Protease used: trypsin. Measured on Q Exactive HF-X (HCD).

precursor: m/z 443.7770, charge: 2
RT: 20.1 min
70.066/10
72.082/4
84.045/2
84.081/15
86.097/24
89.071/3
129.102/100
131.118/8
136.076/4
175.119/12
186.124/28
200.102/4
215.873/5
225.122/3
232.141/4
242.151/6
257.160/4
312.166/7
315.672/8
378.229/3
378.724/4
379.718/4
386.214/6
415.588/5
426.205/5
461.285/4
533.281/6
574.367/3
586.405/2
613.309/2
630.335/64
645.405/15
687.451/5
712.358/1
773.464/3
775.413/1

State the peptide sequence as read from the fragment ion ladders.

The precursor has m/z 443.7770 and charge 2+, which gives a neutral mass of 885.539 Da.

With water plus a proton (19.018) as the starting point, the y ladder from the C-terminus reads:
y1 175.119: +156.101 = R
y ion 461.285: +286.166 = a gap, left open
y ion 574.367: +113.082 = L/I
y ion 645.405: +71.038 = A
y ion 773.464: +128.059 = Q
Whole peptide (MH+) minus the last y ion: 113.08 = L/I

That gives LQAL<286.166>R; these steps do not settle the rest. L stands for leucine or isoleucine, which have the same mass.

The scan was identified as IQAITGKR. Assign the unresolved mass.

TGK accounts for the 286.166 gap (calc. 286.164).
Total: 885.540 Da calculated, 885.539 Da from the precursor.

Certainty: very strong
Fragment assignments: 84.045 is immonium Q-NH3, 84.081 is immonium K-NH3, 86.097 is immonium L/I, 175.119 is y1, 225.122 is b2-NH3, 242.151 is b2, 378.229 is y7-H2O²⁺, 378.724 is y7-NH3²⁺, 461.285 is y4, 574.367 is y5, 645.405 is y6, 773.464 is y7